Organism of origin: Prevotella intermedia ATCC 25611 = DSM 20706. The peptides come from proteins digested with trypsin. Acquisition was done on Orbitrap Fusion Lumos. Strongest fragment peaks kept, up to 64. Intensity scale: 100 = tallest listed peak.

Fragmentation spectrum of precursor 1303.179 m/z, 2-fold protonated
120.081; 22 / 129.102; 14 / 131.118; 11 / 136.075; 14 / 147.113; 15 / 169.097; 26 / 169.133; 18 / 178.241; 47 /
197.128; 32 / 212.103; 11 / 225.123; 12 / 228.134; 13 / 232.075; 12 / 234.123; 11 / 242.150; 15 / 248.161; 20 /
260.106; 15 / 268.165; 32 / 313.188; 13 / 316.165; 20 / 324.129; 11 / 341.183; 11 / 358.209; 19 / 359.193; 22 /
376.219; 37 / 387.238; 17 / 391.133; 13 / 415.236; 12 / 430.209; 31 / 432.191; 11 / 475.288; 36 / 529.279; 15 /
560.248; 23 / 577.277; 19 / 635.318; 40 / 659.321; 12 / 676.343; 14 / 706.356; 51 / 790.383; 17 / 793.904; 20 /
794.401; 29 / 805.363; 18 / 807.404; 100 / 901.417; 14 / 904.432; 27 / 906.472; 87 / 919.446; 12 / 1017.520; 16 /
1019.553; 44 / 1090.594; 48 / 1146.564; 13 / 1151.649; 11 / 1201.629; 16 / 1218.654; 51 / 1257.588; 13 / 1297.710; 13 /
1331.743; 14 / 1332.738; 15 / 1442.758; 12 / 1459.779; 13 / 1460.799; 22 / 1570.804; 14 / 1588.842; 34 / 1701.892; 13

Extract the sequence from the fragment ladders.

Precursor record: m/z 1303.179 | charge 2+ | neutral mass 2604.343 Da.

y ladder from the C-terminus, baseline water + proton = 19.018:
y1 147.113: +128.095 = K
y2 248.161: +101.048 = T
y3 376.219: +128.058 = Q
y4 475.288: +99.069 = V
y5 635.318: +160.030 = C(+57.02)
y6 706.356: +71.038 = A
y7 807.404: +101.048 = T
y8 906.472: +99.068 = V
y9 1019.553: +113.081 = L/I
y10 1090.594: +71.041 = A
y11 1218.654: +128.060 = Q
y12 1331.743: +113.089 = L/I
y14 1588.842: +257.099 = a gap consistent with A + W, or C(+57.02) + P, or E + Q
Delta (MH+ - last y): 1016.51 = a gap (residues unknown)

The b ions, taken from the N-terminus, build up from a proton (1.007):
b2 197.128: +196.121 = a gap consistent with P + V
b3 268.165: +71.037 = A
b4 415.236: +147.071 = F
b5 529.279: +114.043 = N
b6 676.343: +147.064 = F
b7 790.383: +114.040 = N
b8 904.432: +114.049 = N
b9 1017.520: +113.088 = L/I
b10 1146.564: +129.044 = E

Given the precursor mass, the b ion at 1146.564 and the y ion at 1331.743 break bonds that are 128.05 apart: Q

Sequence with mass gaps: [gap 196.121]AFNFNNLEQLQALVTAC[Carbamidomethyl]VQTK. Read L as L or I.

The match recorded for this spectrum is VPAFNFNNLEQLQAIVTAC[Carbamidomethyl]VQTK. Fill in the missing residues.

- VP: calculated 196.121, observed 196.121
The whole peptide comes to 2604.337 Da, against 2604.343 measured.

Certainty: 0.99
Annotated peaks:
147.113	y1+
248.161	y2+
376.219	y3+
475.288	y4+
635.318	y5+
706.356	y6+
807.404	y7+
906.472	y8+
1019.553	y9+
1090.594	y10+
1218.654	y11+
1331.743	y12+
1459.779	y13+
1588.842	y14+
197.128	b2+
268.165	b3+
415.236	b4+
529.279	b5+
676.343	b6+
790.383	b7+
904.432	b8+
1017.520	b9+
1146.564	b10+
129.102	y1-H2O+
358.209	y3-H2O+
359.193	y3-NH3+
1201.629	y11-NH3+
1442.758	y13-NH3+
659.321	b6-NH3+
1257.588	b11-NH3+
169.133	a2+
387.238	a4+
169.097	internal PA
228.134	internal NL
232.075	internal AC[Carbamidomethyl]
242.150	internal QL
260.106	internal C[Carbamidomethyl]V
313.188	internal LQA
316.165	internal PAF
430.209	internal PAFN
432.191	internal VTAC[Carbamidomethyl]
577.277	internal PAFNF
120.081	immonium F
1332.738	y12+ M+1